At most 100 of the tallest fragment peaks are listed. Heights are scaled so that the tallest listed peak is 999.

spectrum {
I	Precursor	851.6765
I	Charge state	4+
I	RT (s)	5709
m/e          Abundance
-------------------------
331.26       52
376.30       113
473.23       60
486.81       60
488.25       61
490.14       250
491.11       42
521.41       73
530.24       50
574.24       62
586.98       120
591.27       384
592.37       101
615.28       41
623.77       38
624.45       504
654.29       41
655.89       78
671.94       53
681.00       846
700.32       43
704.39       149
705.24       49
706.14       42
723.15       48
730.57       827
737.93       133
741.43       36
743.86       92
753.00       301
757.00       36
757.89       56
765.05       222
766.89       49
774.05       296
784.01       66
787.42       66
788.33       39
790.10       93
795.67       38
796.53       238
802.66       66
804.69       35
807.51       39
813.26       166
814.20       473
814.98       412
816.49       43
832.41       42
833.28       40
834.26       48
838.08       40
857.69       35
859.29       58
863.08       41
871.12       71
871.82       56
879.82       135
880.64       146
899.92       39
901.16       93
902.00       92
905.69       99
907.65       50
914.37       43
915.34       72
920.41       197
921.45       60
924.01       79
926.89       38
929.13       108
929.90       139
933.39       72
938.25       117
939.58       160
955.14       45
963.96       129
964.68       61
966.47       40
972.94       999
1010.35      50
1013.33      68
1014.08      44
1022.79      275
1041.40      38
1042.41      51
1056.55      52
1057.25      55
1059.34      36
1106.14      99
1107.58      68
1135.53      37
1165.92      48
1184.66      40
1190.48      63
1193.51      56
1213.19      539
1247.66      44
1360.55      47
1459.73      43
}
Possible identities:
1. (+229.16)-TPGESSAISMGIVSVSS(+79.97)PDVSSVSELTNK(+229.16) 75%
2. (+229.16)-TPGESSAISMGIVSVS(+79.97)SPDVSSVSELTNK(+229.16) 15%
Taxon: Homo sapiens
Neutral mass: 3402.677 Da
Peak assignments for the leading candidate: 331.26 = b1, 376.30 = y1, 473.23 = y2-NH3, 490.14 = y2, 491.11 = y2 isotope, 574.24 = y3-NH3, 591.27 = y3, 592.37 = y3 isotope, 624.45 = b11++, 681.00 = b12++, 704.39 = y4, 705.24 = y4 isotope, 730.57 = b13++, 753.00 = y12++, 765.05 = b14-H2O++, 774.05 = b14++, 787.42 = y13-H3PO4++, 859.29 = b7, 879.82 = y14++, 880.64 = y15-H3PO4++, 920.41 = y6, 921.45 = y6 isotope, 924.01 = y16-H3PO4++, 929.90 = y15++, 963.96 = y16-H2O++, 972.94 = y16++, 1022.79 = y17++, 1106.14 = b20++, 1107.58 = y19++, 1190.48 = b10, 1247.66 = b11, 1360.55 = b12, 1459.73 = b13

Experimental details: Biological source: Homo sapiens. Experimental condition: strain: HEK293T; material: cells; extract: phosphopeptide enrichment (Fe-NTA); fraction: 6. The proteins were cleaved with trypsin. Acquisition: CID on Orbitrap Fusion Lumos. Fragments were measured at unit resolution, so match them within 0.5 m/z.